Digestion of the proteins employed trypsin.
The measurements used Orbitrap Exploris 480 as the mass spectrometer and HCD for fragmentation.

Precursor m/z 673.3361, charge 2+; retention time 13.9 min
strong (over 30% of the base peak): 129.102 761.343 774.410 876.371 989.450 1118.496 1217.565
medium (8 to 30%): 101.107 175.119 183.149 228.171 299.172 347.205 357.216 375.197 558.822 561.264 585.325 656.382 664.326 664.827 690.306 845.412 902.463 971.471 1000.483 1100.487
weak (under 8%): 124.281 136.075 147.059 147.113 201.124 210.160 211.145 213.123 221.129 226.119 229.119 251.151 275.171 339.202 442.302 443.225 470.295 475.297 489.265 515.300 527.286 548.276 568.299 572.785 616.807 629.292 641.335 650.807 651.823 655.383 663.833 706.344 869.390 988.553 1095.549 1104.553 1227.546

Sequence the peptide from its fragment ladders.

The precursor has m/z 673.3361 and charge 2+, which gives a neutral mass of 1344.658 Da.

Beginning at water plus a proton (19.018), read the y ions from the C-terminus:
y1 175.119: +156.101 = R
y3 375.197: +200.078 = a mass that would fit A + E, or C + P
y? 561.264: +186.067 = a mass that would fit W, or A + D, or E + G
y? 690.306: +129.042 = E
y? 761.343: +71.037 = A
y? 876.371: +115.028 = D
y? 989.450: +113.079 = L/I
y? 1118.496: +129.046 = E
y? 1217.565: +99.069 = V
Subtracting the last y ion from MH+: 128.10 = K

From the N-terminus, the b series, with one proton (1.007) as its origin:
b2 228.171: +227.164 = a mass that would fit K + V
b3 357.216: +129.045 = E
b4 470.295: +113.079 = L/I
b5 585.325: +115.030 = D
b? 971.471: +386.146 = residues left unassigned
Subtracting water and the last b ion from MH+: 356.18 = residues left unassigned

These singly charged ions give only part of the sequence: KVELDAE<gap 186.067><gap 200.078>R. Any L could be I.

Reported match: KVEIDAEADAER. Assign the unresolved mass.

The gap of 186.067 is AD, calculated 186.064.
The gap of 200.078 is AE, calculated 200.080.
Its calculated mass is 1344.652 Da, and the precursor gives 1344.658.

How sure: 99%
Peak labels: a1 101.107, y1 175.119, int(VE-CO) 201.124, b2-H2O 210.160, b2-NH3 211.145, b2 228.171, int(VE) 229.119, b3-H2O 339.202, b3 357.216, y3 375.197, a4 442.302, b4 470.295, y5 561.264, b5-NH3 568.299, b5 585.325, precursor-H2O++ 664.326, precursor-NH3++ 664.827, y6 690.306, y7 761.343, y8 876.371, b9 971.471, y9 989.450, y10-H2O 1100.487, y10 1118.496, y11 1217.565